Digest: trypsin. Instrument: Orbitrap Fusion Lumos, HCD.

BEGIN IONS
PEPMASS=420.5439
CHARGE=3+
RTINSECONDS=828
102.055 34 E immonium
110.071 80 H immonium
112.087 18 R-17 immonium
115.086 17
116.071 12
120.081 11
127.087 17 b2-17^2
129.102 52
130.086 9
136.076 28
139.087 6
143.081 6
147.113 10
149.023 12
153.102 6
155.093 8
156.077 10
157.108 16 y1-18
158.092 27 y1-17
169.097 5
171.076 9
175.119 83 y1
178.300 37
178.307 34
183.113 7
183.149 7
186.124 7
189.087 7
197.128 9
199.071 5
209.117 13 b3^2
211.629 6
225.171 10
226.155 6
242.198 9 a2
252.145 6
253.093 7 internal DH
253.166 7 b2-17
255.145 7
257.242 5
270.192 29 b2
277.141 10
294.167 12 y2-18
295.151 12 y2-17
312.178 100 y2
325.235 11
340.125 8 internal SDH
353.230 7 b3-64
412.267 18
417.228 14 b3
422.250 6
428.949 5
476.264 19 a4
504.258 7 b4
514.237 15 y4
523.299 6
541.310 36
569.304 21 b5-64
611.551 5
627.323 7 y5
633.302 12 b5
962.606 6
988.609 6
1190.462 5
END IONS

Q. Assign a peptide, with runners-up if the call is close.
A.
1. RLM(ox)SELSDHR, confident, 99%

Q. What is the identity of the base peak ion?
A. The peak at m/z 312.178 is assigned to y2, which represents the last 2 residues (HR), charge 1+.